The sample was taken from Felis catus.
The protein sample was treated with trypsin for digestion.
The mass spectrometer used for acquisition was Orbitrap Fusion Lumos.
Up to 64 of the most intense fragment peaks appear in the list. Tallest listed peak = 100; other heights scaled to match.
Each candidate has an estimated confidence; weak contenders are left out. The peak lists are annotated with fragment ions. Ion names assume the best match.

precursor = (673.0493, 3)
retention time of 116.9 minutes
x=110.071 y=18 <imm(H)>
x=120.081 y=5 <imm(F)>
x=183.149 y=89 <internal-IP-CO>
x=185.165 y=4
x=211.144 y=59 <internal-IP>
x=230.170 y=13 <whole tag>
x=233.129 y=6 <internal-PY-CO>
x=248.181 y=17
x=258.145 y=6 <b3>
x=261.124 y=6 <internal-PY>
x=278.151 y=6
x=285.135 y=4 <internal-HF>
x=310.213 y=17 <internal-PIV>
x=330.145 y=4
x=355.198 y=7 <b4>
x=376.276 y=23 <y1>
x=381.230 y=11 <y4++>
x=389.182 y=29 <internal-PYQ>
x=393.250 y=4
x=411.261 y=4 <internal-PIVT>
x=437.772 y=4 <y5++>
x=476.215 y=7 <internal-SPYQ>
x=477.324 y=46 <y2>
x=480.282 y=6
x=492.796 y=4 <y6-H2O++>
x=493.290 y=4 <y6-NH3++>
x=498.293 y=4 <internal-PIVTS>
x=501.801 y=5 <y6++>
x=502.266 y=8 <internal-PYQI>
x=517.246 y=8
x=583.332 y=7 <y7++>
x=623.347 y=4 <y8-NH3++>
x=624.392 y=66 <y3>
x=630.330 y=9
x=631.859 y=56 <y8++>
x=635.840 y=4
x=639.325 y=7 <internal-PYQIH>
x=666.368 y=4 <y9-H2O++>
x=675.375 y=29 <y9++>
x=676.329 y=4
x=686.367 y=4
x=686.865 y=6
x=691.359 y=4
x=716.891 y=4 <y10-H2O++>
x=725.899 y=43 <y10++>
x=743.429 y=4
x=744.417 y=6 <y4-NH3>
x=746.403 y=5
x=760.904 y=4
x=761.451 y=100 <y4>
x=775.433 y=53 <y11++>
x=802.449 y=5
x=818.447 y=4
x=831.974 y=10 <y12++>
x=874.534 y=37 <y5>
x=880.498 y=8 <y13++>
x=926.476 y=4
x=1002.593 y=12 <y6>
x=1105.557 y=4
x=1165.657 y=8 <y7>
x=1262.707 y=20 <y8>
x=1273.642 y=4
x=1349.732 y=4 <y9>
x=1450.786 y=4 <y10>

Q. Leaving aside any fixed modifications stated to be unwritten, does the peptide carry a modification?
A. Yes, this peptide carries a TMT 6/10/11-plex tag on K16.

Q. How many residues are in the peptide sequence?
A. Residues: 16.

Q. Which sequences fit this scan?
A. SGIPIVTSPYQIHFTK(tmt) - 99%

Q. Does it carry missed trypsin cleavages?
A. Count: 0.

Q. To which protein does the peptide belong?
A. Complement C3 (C3, A0ABI8ASK7), residues 344 to 359.

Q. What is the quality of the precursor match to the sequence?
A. Compared with the calculated m/z (673.0488), the error amounts to +0.7 ppm.

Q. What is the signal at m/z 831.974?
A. m/z 831.974: y12++, the last 12 residues (IVTSPYQIHFTK), charge 2+.